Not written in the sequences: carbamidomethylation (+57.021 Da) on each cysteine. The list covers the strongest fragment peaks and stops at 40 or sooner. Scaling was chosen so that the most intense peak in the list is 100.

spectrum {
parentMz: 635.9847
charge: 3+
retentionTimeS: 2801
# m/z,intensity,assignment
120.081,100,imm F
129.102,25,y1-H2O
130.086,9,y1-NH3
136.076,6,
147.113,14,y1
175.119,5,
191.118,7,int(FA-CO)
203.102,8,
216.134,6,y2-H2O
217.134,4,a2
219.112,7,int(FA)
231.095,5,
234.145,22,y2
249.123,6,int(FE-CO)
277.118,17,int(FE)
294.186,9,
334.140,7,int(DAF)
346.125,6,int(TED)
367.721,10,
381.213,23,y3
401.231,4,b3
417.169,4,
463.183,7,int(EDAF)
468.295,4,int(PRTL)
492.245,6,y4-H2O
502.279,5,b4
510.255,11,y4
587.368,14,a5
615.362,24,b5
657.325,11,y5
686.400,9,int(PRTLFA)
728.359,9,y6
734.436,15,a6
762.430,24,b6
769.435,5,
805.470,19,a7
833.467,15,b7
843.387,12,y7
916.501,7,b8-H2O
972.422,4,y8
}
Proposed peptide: FPRTLFATEDAFEFSK
Est. probability: 99%
PTMs: none
Monoisotopic mass: 1904.9309 Da
Precursor mass error: +0.7 ppm
Matched intensity: 90%
Observed mass: 1904.932 Da
Order not shown by the fragments: F1-R3

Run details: Conditions of this sample: run type: standard. Ion dissociation was performed by HCD. Source: synthetic peptides.